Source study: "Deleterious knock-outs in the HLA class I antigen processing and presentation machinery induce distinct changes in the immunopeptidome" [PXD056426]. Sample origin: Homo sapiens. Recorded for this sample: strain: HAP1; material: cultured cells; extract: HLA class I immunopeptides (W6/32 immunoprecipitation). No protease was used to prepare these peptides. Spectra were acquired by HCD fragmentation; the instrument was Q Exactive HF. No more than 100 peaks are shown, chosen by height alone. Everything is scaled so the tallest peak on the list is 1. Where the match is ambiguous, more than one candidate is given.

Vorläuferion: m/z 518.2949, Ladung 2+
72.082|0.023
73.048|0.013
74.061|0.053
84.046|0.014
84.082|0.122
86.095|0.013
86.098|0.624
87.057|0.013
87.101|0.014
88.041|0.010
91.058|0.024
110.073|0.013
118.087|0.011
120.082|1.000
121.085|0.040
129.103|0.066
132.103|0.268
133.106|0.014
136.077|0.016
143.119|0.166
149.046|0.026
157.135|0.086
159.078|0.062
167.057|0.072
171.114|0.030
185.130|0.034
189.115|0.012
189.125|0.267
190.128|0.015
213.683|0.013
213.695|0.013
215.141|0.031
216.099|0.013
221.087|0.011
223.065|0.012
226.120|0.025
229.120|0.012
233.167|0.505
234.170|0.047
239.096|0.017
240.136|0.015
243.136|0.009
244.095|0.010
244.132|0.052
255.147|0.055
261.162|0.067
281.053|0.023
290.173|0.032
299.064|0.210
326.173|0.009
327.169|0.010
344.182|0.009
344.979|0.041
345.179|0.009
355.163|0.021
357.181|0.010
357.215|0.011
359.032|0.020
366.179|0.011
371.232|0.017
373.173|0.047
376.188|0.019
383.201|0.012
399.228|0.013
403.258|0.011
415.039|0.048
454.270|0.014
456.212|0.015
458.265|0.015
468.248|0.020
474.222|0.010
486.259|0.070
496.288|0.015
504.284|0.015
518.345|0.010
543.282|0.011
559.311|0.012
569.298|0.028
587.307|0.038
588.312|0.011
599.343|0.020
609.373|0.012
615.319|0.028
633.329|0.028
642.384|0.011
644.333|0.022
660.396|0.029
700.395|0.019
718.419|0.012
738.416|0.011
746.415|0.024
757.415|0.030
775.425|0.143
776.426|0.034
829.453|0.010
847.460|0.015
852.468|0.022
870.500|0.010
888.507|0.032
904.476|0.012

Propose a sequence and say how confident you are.
FLDKELTGL
Chance of being right: 99%

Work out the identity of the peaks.
74.061 = imm(T), 84.046 = imm(E-H2O), 84.082 = imm(K-NH3), 86.098 = imm(L/I), 87.101 = imm(L/I) M+1, 88.041 = imm(D), 120.082 = imm(F), 121.085 = imm(F) M+1, 132.103 = y1, 133.106 = y1 M+1, 159.078 = internal-TG, 171.114 = y2-H2O, 189.125 = y2, 190.128 = y2 M+1, 215.141 = internal-LT, 229.120 = internal-LD, 233.167 = a2, 234.170 = a2 M+1, 243.136 = internal-EL, 244.132 = b4-NH3(2+), 261.162 = b2, 290.173 = y3, 326.173 = internal-ELT-H2O, 344.182 = internal-ELT, 355.163 = internal-DKE-H2O, 357.215 = internal-LDK, 371.232 = internal-KEL, 373.173 = internal-DKE, 376.188 = b3, 403.258 = y4, 486.259 = internal-LDKE, 504.284 = b4, 615.319 = b5-H2O, 633.329 = b5, 642.384 = y6-H2O, 660.396 = y6, 718.419 = a6, 746.415 = b6, 757.415 = y7-H2O, 775.425 = y7, 776.426 = y7 M+1, 829.453 = b7-H2O, 847.460 = b7, 870.500 = y8-H2O, 888.507 = y8, 904.476 = b8